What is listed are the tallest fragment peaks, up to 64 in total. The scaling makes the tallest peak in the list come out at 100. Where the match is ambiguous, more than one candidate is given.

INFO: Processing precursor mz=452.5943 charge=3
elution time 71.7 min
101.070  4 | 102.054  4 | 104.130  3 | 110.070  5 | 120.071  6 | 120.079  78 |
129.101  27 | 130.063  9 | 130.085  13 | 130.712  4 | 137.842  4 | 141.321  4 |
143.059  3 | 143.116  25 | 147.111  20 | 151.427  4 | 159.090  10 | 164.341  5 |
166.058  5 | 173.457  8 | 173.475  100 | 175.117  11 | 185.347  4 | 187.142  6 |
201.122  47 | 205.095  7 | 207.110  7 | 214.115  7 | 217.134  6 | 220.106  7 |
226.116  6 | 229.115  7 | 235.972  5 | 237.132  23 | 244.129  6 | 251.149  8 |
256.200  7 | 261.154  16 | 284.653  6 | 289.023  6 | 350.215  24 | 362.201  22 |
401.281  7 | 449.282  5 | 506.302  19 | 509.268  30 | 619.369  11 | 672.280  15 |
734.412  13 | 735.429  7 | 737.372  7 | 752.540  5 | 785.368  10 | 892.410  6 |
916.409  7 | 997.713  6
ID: VHLVGIDIFTNK
How sure: 0.99
Alternatives: none close
Error: +0.1 ppm
Explained intensity: 42%
Bond coverage: 10 of 11
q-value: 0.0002
Source protein: non-specific serine/threonine protein kinase (ROHU_027119, A0A498MIC8)
Location: 1298-1309
Species: Labeo rohita
Precursor neutral mass: 1354.761 Da
Residues whose order the peaks leave open: V1-H2
Peak identities:
101.070  4 = unassigned | 102.054  4 = unassigned | 104.130  3 = unassigned | 110.070  5 = H immonium | 120.071  6 = unassigned | 120.079  78 = F immonium |
129.101  27 = y1-H2O | 130.063  9 = unassigned | 130.085  13 = y1-NH3 | 130.712  4 = unassigned | 137.842  4 = unassigned | 141.321  4 = unassigned |
143.059  3 = unassigned | 143.116  25 = unassigned | 147.111  20 = y1 | 151.427  4 = unassigned | 159.090  10 = unassigned | 164.341  5 = unassigned |
166.058  5 = unassigned | 173.457  8 = unassigned | 173.475  100 = unassigned | 175.117  11 = unassigned | 185.347  4 = unassigned | 187.142  6 = unassigned |
201.122  47 = unassigned | 205.095  7 = unassigned | 207.110  7 = unassigned | 214.115  7 = unassigned | 217.134  6 = unassigned | 220.106  7 = unassigned |
226.116  6 = unassigned | 229.115  7 = unassigned | 235.972  5 = unassigned | 237.132  23 = b2 | 244.129  6 = y2-NH3 | 251.149  8 = unassigned |
256.200  7 = unassigned | 261.154  16 = y2 | 284.653  6 = unassigned | 289.023  6 = unassigned | 350.215  24 = b3 | 362.201  22 = y3 |
401.281  7 = unassigned | 449.282  5 = b4 | 506.302  19 = b5 | 509.268  30 = y4 | 619.369  11 = unassigned | 672.280  15 = unassigned |
734.412  13 = b7 | 735.429  7 = unassigned | 737.372  7 = y6 | 752.540  5 = unassigned | 785.368  10 = unassigned | 892.410  6 = unassigned |
916.409  7 = unassigned | 997.713  6 = unassigned

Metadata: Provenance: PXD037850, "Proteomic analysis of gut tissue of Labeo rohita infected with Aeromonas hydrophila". Derived from Labeo rohita. Proteomic comparison of intestine tissue of Labeo rohita (rohu) infected with Aeromonas hydrophila versus PBS-injected controls, sampled 48 hours after challenge. Label-free discovery proteomics on four pooled samples per group, with targeted SRM validation. Sample details: material: intestine tissue; treatment: vehicle (PBS injection); time: 48 hours post infection. The digestion used trypsin. The fragmentation method was HCD, and the measurements were made on Orbitrap Fusion.